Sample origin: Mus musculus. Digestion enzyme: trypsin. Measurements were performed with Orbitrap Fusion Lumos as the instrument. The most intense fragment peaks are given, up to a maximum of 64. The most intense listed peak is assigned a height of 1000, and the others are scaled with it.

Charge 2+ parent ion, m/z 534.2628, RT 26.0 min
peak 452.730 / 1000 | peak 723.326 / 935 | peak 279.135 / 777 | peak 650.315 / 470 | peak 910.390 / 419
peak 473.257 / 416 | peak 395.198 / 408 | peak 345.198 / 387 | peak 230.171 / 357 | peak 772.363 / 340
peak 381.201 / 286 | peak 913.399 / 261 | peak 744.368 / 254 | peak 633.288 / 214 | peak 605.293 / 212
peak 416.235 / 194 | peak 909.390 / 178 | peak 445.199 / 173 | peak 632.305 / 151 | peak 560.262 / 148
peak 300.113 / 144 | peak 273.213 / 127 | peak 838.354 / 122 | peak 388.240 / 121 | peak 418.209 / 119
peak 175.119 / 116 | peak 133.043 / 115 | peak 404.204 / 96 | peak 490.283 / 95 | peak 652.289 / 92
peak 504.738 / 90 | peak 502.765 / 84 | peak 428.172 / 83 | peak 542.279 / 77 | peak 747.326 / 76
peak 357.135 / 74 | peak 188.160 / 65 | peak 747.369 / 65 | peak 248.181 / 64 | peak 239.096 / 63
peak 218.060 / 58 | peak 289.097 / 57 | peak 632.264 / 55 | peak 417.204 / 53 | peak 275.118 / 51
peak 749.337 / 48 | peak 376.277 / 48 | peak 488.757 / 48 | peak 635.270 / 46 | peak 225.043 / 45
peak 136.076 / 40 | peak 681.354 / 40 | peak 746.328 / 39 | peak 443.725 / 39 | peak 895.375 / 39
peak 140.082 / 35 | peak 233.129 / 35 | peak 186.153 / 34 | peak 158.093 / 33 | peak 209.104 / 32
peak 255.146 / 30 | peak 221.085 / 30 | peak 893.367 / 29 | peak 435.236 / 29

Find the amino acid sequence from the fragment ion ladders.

The precursor ion (m/z 534.2628, charge 2+) has a neutral mass of 1066.511 Da.

y ions in order from the C-terminus, measured from water plus a proton (19.018):
y2 279.135: +260.117 = a gap (could be L/I + M(+15.99), or P + Y, in either order)
y3 435.236: +156.101 = R
y5 652.289: +217.053 = a gap (could be C(+57.02) + G, in either order)
y6 723.326: +71.037 = A
From the last y ion up to MH+: 344.19 = D with the terminal +229.16

The b series is read from the N-terminus and starts from a proton (1.007):
b1 345.198: +344.191 = D with the terminal +229.16
b2 416.235: +71.037 = A
b3 473.257: +57.022 = G
b4 633.288: +160.031 = C(+57.02)
Delta mass, final b ion to full peptide (MH+ minus water): 416.22 = residues not identified by this step

Sequence with mass gaps: (tmt)-DAGC(cam)R(260.117 Da).

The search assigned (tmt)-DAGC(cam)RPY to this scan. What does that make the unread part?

The gap of 260.117 is PY, calculated 260.116.
The whole peptide comes to 1066.507 Da, against 1066.511 measured.

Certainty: secure, 98%
Identified fragments:
m/z 723.33: y6
m/z 279.14: y2
m/z 473.26: b3
m/z 395.20: b5^2
m/z 345.20: b1
m/z 230.17: tag ion
m/z 772.36: b5-NH3
m/z 633.29: b4
m/z 605.29: a4
m/z 416.24: b2
m/z 445.20: int. AGC(cam)R
m/z 388.24: a2
m/z 418.21: y3-NH3
m/z 133.04: immonium C(cam)
m/z 652.29: y5
m/z 289.10: int. AGC(cam)
m/z 136.08: immonium Y
m/z 443.73: b6^2
m/z 435.24: y3